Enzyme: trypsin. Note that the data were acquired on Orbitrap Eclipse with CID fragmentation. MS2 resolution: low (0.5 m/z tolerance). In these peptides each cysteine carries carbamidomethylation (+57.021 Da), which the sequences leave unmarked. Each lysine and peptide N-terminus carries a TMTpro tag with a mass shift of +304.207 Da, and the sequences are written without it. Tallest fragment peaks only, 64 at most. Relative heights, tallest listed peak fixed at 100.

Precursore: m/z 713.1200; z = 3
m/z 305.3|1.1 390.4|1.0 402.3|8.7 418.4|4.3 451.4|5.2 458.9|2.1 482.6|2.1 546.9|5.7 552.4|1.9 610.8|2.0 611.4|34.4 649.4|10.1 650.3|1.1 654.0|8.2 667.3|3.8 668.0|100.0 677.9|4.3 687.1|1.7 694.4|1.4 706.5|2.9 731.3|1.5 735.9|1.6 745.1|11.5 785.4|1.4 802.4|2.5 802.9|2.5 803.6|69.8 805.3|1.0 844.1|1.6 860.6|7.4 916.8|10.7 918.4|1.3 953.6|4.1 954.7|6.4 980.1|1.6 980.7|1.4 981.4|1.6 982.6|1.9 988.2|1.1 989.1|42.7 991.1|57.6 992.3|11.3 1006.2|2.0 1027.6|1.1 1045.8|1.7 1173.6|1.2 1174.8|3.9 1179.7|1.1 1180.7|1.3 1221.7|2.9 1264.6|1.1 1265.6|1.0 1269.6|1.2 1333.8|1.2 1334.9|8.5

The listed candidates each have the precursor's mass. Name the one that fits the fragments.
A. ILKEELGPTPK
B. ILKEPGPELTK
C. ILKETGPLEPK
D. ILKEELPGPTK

Best fit: D
Matched b and y ions by option: 18 for A, 10 for B, 10 for C and 20 for D.

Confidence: high
Peak assignments:
ion	m/z
y1	451.4
y3	649.4
y4	706.5
y5	803.6
y5(2+)	402.3
y6	916.8
y6(2+)	458.9
y8	1174.8
y10(2+)	860.6
b1	418.4
b3(2+)	482.6
b4(2+)	546.9
b5	1221.7
b5(2+)	611.4
b6	1334.9
b6(2+)	668.0
b8(2+)	745.1
y3+i	650.3